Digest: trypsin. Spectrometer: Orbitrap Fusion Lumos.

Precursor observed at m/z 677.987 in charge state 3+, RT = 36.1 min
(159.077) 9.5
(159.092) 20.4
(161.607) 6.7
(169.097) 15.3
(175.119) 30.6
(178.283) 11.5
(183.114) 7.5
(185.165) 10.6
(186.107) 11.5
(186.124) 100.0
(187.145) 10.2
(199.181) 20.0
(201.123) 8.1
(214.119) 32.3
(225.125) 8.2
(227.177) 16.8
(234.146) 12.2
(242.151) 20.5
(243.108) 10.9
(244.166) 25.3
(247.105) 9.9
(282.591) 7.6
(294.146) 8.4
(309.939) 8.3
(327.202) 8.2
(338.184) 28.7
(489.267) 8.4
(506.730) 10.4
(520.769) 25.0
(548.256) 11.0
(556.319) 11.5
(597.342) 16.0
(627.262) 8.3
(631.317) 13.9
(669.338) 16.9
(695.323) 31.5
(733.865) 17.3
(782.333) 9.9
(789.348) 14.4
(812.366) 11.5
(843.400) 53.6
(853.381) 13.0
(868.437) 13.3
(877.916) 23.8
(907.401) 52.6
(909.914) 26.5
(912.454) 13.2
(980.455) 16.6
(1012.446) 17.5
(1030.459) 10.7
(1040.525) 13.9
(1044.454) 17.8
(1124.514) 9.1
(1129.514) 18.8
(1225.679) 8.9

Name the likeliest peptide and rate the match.
NVLQYNQQHPDFPM(+15.99)ER (prob. 0.99)

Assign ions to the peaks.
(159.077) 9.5 [n/a]
(159.092) 20.4 [n/a]
(161.607) 6.7 [n/a]
(169.097) 15.3 [n/a]
(175.119) 30.6 [y1]
(178.283) 11.5 [n/a]
(183.114) 7.5 [n/a]
(185.165) 10.6 [n/a]
(186.107) 11.5 [n/a]
(186.124) 100.0 [a2]
(187.145) 10.2 [n/a]
(199.181) 20.0 [n/a]
(201.123) 8.1 [n/a]
(214.119) 32.3 [b2]
(225.125) 8.2 [n/a]
(227.177) 16.8 [n/a]
(234.146) 12.2 [n/a]
(242.151) 20.5 [internal LQ]
(243.108) 10.9 [internal NQ]
(244.166) 25.3 [n/a]
(247.105) 9.9 [n/a]
(282.591) 7.6 [n/a]
(294.146) 8.4 [n/a]
(309.939) 8.3 [n/a]
(327.202) 8.2 [b3]
(338.184) 28.7 [n/a]
(489.267) 8.4 [n/a]
(506.730) 10.4 [n/a]
(520.769) 25.0 [n/a]
(548.256) 11.0 [y4]
(556.319) 11.5 [n/a]
(597.342) 16.0 [n/a]
(627.262) 8.3 [n/a]
(631.317) 13.9 [y5-64]
(669.338) 16.9 [n/a]
(695.323) 31.5 [y5]
(733.865) 17.3 [n/a]
(782.333) 9.9 [n/a]
(789.348) 14.4 [y12^2+]
(812.366) 11.5 [n/a]
(843.400) 53.6 [b7-17]
(853.381) 13.0 [y13^2+]
(868.437) 13.3 [n/a]
(877.916) 23.8 [y14-64^2+]
(907.401) 52.6 [y7]
(909.914) 26.5 [y14^2+]
(912.454) 13.2 [n/a]
(980.455) 16.6 [y8-64]
(1012.446) 17.5 [n/a]
(1030.459) 10.7 [n/a]
(1040.525) 13.9 [n/a]
(1044.454) 17.8 [y8]
(1124.514) 9.1 [n/a]
(1129.514) 18.8 [n/a]
(1225.679) 8.9 [n/a]

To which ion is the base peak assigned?
mz=186.124; ion=a2; description=the first 2 residues (NV), charge 1+, minus CO

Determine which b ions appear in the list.
b2 and b3.

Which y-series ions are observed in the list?
y1, y4, y5, y7, y8, y12, y13 and y14.